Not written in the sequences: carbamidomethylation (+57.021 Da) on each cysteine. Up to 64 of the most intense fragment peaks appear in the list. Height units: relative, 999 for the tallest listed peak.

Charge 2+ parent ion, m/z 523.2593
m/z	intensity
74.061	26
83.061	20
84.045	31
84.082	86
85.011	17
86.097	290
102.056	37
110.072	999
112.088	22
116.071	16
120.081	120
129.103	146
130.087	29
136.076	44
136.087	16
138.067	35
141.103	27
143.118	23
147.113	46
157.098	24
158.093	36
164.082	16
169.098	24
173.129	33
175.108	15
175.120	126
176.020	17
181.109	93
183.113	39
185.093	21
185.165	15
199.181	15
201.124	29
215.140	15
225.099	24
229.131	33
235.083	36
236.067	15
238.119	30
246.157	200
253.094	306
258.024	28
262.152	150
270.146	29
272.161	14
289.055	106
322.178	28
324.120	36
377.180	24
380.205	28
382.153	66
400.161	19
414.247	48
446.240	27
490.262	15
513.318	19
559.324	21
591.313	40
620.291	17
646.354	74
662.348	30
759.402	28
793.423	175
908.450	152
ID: HDFSLAEAR, probability 99%
Mods: none
Chemical formula: C45H68N14O15
Theoretical neutral mass: 1044.4989 Da
Precursor mass error: +5.0 ppm
Share of listed intensity explained: 67%
Bonds covered: 7 of 8
Measured neutral mass: 1044.504 Da
Order taken from the database: A6-E7
Fragment ions: 84.045: imm(E-H2O), 86.097: imm(L/I), 102.056: imm(E), 110.072: imm(H), 112.088: imm(R-NH3), 120.081: imm(F), 158.093: y1-NH3, 173.129: internal SL-CO, 175.120: y1, 183.113: internal SL-H2O, 201.124: internal SL, 225.099: a2, 229.131: y2-NH3, 235.083: b2-H2O, 246.157: y2, 253.094: b2, 272.161: internal SLA, 382.153: b3-H2O, 400.161: b3, 446.240: y4, 559.324: y5, 646.354: y6, 793.423: y7, 908.450: y8

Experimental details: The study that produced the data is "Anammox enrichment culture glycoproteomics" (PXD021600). Organisms in this study: Candidatus Kuenenia stuttgartensis and Candidatus Brocadia sapporoensis. Sample conditions: material: enrichment culture biomass. Proteolysis: trypsin. Fragmentation by HCD; spectra measured on Q Exactive.